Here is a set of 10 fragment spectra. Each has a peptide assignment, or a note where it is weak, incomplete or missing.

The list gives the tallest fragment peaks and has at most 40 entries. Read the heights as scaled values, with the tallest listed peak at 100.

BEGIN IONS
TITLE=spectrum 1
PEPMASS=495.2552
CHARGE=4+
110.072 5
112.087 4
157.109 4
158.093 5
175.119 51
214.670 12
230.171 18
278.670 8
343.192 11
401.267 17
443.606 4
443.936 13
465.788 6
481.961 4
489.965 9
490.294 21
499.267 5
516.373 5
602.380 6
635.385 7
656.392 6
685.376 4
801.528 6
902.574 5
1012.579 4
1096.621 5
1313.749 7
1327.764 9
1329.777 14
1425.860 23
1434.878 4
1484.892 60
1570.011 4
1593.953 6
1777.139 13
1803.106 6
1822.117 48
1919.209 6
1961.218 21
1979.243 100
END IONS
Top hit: (tmt)-C(cam)HK(tmt)AGTVSGTGEC(cam)R
Est. probability: 60%
Assignments: {"175.12": "y1", "1012.58": "b5", "157.11": "y1-H2O", "158.09": "y1-NH3", "499.27": "a2", "110.07": "immonium H", "112.09": "immonium R-NH3", "230.17": "intact tag"}

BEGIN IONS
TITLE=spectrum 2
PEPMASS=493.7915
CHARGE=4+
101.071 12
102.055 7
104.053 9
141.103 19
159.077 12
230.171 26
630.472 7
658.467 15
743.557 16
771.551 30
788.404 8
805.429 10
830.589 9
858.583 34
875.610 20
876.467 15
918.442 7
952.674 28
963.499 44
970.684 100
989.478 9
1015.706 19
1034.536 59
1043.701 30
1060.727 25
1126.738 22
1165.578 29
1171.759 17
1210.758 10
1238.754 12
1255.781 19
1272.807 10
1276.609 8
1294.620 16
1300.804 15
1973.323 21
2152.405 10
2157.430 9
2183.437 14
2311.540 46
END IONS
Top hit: unknown

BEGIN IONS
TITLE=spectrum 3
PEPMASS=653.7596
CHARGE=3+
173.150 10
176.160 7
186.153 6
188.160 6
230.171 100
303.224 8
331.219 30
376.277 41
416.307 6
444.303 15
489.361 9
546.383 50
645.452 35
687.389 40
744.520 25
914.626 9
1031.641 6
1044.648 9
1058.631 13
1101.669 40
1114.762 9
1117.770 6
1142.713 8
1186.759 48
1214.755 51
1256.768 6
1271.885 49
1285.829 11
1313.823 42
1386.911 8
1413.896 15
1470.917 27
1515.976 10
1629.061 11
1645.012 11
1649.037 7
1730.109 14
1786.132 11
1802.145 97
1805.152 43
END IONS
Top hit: none found

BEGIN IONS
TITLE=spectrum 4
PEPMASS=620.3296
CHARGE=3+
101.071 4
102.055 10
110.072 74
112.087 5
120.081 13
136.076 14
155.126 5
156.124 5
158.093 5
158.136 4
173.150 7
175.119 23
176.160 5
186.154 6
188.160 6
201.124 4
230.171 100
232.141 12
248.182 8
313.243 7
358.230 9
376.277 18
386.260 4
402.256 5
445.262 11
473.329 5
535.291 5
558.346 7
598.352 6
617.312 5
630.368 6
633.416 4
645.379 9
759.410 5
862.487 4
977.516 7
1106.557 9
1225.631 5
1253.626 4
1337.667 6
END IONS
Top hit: unknown

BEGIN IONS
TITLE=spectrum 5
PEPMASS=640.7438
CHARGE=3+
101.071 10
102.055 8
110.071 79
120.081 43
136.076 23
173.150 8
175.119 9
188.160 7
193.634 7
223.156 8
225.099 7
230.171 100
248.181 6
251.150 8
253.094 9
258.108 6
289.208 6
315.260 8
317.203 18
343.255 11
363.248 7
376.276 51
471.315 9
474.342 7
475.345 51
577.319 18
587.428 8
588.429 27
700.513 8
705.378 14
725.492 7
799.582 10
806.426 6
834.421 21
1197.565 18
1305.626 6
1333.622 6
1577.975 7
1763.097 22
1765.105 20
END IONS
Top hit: none found

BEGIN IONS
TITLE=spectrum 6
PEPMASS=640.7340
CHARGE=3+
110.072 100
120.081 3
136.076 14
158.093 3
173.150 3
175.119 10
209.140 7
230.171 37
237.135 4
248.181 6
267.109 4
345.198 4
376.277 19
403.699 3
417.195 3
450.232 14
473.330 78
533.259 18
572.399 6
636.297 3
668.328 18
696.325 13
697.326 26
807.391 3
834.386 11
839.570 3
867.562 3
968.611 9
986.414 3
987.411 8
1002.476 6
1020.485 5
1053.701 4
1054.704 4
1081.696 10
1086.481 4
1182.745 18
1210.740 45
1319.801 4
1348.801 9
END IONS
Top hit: unassigned

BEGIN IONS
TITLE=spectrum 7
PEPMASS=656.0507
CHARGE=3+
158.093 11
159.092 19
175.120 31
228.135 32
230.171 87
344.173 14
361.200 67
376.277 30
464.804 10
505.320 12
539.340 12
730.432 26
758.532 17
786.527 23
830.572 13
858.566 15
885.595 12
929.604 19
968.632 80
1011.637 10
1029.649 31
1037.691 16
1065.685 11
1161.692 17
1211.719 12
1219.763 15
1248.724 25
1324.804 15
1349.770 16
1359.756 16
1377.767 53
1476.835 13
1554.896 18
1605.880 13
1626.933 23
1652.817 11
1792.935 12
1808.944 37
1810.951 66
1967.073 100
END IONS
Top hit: none found

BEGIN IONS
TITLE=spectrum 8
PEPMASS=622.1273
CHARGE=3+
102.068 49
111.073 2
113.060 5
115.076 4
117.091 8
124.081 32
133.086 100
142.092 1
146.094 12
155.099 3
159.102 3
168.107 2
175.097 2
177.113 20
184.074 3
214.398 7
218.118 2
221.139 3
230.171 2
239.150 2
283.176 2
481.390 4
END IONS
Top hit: no peptide assigned

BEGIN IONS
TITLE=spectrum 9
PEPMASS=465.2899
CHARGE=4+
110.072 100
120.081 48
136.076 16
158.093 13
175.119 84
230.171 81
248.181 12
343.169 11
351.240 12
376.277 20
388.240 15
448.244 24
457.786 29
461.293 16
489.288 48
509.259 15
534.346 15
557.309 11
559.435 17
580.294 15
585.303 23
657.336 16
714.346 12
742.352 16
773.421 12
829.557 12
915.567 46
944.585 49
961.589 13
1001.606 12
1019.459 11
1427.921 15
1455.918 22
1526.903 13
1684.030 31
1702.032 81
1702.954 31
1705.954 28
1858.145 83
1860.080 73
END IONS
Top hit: no confident match

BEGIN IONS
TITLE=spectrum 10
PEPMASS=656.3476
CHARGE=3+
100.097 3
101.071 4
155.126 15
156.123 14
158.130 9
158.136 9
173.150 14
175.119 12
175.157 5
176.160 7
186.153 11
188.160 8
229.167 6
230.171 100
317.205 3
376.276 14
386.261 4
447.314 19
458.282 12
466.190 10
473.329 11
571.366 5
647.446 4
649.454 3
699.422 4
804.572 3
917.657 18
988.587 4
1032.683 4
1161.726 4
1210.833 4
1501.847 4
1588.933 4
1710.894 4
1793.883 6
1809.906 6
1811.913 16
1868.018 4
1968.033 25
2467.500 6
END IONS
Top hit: no reliable match

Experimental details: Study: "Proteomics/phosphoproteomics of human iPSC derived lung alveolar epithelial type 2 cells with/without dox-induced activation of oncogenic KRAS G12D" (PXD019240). The biological material was derived from Homo sapiens. Peptides were generated by digestion with trypsin. The mass spectrometer used for acquisition was Q Exactive HF-X. Charge deconvolution was applied to those fragments whose charge was readable.